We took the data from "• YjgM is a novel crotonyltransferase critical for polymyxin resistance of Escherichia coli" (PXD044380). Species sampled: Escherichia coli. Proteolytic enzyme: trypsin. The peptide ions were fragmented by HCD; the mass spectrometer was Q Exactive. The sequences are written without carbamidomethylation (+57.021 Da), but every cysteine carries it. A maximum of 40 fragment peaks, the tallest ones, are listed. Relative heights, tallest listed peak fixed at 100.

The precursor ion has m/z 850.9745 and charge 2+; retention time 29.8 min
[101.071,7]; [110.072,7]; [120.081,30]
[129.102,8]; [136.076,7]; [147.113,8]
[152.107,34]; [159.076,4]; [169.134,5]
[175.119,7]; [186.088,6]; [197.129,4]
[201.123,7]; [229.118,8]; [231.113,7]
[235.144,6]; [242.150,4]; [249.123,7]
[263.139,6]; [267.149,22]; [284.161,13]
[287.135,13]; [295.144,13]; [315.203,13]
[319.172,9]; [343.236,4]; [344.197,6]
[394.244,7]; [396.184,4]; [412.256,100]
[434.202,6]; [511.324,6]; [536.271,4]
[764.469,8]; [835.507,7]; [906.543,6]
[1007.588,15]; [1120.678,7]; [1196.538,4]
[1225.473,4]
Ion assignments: [(101.071, "Q immonium"), (120.081, "F immonium"), (129.102, "y1-H2O"), (147.113, "y1"), (159.076, "int TG"), (169.134, "int VP-CO"), (186.088, "int GQ"), (197.129, "int VP"), (201.123, "y2-NH3"), (231.113, "int FT-H2O"), (242.150, "int QI"), (249.123, "int FT"), (267.149, "a2"), (287.135, "int TGQ"), (295.144, "b2"), (315.203, "y3"), (394.244, "y4-H2O"), (412.256, "y4"), (434.202, "int FTGQ"), (511.324, "y5"), (764.469, "y7"), (835.507, "y8"), (906.543, "y9"), (1007.588, "y10"), (1120.678, "y11")]
Best match: FFTGQITAAGK[+68.0262]VPPAK
Reliability: confident
Not ruled out: none
Molecular formula: C81H125N19O21 | Monoisotopic mass: 1699.9297 Da | Mass error: +2.8 ppm | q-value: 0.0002 | Source protein: NAD(P) transhydrogenase subunit alpha (pntA, P07001) | Residues: 152-167 | Neutral mass: 1699.934 Da | Order not shown by the fragments: T3-Q5, G10-K11, P14-A15